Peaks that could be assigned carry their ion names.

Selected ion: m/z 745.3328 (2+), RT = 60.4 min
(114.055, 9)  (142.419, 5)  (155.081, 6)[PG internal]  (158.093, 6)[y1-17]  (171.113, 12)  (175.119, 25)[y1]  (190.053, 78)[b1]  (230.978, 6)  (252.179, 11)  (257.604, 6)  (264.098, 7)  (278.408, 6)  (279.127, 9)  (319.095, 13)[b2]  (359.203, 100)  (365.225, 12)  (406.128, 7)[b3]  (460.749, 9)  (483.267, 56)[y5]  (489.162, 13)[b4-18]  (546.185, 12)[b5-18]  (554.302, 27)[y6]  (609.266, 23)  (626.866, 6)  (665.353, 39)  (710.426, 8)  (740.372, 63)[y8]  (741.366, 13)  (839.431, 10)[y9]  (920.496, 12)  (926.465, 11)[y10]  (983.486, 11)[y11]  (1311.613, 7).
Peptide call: [Acetyl]-M[Oxidation]ESTGSVGEAPGGPR
ID confidence: 99%
Close rivals: none
Modified residues: acetylation on the N-terminus and oxidation on M1; Chemical formula: C59H96N18O25S; Calculated monoisotopic mass: 1488.6515 Da; Explained intensity: 53%; Species: Homo sapiens; Precursor neutral mass: 1488.651 Da

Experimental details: Organism: Homo sapiens. Digestion enzyme: trypsin. The fragmentation method was HCD.